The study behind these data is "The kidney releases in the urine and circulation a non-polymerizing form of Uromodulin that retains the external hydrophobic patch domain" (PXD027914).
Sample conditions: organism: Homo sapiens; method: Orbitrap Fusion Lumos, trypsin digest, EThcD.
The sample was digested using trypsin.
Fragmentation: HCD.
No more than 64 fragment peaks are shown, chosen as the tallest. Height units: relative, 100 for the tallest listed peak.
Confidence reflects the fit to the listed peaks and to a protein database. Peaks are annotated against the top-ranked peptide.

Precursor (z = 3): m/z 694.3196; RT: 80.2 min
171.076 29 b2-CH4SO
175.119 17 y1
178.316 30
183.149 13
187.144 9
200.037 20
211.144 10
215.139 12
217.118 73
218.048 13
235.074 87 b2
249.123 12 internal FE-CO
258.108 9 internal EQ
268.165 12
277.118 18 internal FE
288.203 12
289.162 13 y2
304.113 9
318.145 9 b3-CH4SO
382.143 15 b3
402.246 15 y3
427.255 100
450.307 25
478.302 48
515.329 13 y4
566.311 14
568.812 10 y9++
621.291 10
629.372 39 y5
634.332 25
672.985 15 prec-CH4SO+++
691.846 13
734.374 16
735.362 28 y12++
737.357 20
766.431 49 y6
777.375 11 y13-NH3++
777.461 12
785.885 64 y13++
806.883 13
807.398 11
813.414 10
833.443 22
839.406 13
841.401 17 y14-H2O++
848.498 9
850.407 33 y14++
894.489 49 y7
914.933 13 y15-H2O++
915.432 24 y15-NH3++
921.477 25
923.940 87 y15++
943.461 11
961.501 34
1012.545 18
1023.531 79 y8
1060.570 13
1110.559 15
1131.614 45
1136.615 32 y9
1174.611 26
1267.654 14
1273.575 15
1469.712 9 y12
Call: SM(ox)FETADM(ox)IEQHNLLNR
Confidence: 99%
Elemental formula: C86H137N25O31S2 | Theoretical neutral mass: 2079.9354 Da | Precursor mass error: +0.8 ppm | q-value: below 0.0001 | Neutral mass: 2079.937 Da